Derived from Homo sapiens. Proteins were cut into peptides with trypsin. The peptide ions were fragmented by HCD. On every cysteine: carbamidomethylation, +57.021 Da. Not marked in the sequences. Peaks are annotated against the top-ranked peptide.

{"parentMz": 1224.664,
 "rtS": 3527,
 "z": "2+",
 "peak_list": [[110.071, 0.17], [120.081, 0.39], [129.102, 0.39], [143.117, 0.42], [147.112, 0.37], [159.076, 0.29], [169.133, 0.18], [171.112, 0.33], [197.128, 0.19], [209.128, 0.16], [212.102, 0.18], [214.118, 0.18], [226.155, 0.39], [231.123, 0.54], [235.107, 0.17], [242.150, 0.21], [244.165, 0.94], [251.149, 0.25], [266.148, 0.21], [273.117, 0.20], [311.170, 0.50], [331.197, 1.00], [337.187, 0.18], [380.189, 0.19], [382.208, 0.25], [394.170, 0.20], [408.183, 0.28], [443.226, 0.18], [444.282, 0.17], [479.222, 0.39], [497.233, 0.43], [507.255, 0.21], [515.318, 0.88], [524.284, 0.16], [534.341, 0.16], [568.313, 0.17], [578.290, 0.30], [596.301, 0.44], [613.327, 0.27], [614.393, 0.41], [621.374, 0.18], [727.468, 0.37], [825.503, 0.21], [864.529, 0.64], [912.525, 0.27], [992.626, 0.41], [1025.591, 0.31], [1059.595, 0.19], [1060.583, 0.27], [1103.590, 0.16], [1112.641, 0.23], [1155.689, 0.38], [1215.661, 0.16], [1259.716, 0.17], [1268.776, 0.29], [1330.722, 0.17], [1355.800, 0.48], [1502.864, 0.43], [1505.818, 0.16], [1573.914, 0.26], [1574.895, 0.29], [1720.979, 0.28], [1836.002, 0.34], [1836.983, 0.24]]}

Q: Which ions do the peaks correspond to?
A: imm H at 110.071; imm F at 120.081; y_1-H2O+ at 129.102; a_2+ at 143.117; y_1+ at 147.112; internal-AS at 159.076; b_2+ at 171.112; internal-NV at 214.118; y_2-H2O+ at 226.155; internal-FS at 235.107; b_3+ at 242.150; y_2+ at 244.165; internal-HL at 251.149; internal-SAN at 273.117; b_4-H2O+ at 311.170; y_3+ at 331.197; b_5-H2O+ at 382.208; y_4+ at 444.282; b_6-NH3+ at 497.233; y_5+ at 515.318; b_7-NH3+ at 596.301; b_7+ at 613.327; y_6+ at 614.393; y_7+ at 727.468; y_8+ at 864.529; y_9+ at 992.626; y_19++ at 1060.583; y_10+ at 1155.689; precursor-H2O++ at 1215.661; y_11+ at 1268.776; y_12+ at 1355.800; y_13+ at 1502.864; y_14+ at 1573.914; y_15+ at 1720.979; y_16+ at 1836.002

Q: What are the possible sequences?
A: GLASANVDFAFSLYKHLVALSPK
Posterior probability: 99%

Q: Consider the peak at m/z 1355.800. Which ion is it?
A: It is y_12+ at m/z 1355.800: the last 12 residues (SLYKHLVALSPK), charge 1+.

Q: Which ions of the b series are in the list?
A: b2, b3 and b7.

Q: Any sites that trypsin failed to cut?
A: 1; cleavage was missed after K15.

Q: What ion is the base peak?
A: The peak at m/z 331.197 is y_3+: the last 3 residues (SPK), charge 1+.